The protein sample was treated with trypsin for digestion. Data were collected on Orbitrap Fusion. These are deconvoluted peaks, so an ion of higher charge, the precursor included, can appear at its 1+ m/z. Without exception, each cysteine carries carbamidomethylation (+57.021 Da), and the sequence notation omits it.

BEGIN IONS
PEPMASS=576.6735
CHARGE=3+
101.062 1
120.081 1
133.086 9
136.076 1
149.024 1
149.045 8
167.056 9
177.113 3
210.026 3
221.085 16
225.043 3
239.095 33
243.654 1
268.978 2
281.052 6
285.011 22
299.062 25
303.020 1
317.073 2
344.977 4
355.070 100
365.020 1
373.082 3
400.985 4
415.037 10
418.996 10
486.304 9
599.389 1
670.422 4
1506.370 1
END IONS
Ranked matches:
* LTQQLFDVLALPLTR (confidence 60%)
* other (confidence 40%)
Annotation:
Imm-F: 120.081
y(4)^2: 243.654
y(4): 486.304
y(5): 599.389
y(6): 670.422